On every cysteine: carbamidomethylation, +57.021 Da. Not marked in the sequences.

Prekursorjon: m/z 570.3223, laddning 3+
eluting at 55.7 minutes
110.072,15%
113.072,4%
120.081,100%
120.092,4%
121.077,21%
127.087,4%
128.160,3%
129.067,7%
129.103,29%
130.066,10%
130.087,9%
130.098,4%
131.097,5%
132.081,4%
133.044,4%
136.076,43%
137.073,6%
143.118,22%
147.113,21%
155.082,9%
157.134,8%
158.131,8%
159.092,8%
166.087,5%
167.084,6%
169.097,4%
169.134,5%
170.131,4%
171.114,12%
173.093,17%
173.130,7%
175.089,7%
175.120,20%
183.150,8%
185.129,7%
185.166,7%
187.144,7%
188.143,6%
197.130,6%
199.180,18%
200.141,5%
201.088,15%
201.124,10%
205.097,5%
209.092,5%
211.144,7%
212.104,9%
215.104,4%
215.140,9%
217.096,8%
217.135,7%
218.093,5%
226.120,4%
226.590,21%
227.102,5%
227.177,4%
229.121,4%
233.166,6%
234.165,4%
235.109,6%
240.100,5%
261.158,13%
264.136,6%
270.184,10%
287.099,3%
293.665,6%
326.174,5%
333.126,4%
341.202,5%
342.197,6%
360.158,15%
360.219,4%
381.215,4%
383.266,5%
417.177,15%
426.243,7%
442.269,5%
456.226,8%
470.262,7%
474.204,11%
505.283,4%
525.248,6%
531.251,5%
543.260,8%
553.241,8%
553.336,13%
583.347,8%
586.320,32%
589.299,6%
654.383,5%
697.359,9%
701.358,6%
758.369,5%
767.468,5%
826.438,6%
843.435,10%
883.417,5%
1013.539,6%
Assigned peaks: y1+ = 147.113, y2+ = 261.158, y5+ = 586.320, y5++ = 293.665, y9+ = 1013.539, b2+ = 201.088, b5+ = 470.262, b6+ = 583.347, b8+ = 767.468, y1-H2O+ = 129.103, y1-NH3+ = 130.087, y6-NH3+ = 697.359, a2+ = 173.093, a5+ = 442.269
Match: AELGVIIAVEQPEVNK [99%]
Calculated monoisotopic mass: 1707.9407 Da
Explained intensity: 20%
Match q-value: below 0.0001
Precursor neutral mass: 1707.945 Da

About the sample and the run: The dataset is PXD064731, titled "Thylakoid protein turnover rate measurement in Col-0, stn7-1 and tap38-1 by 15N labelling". Sample origin: Arabidopsis thaliana. Conditions of this sample: strain: Col-0; genotype: wild type; treatment: 15N metabolic labelling. Digestion: trypsin. Instrument used: Orbitrap Exploris 240. Fragmentation used: HCD.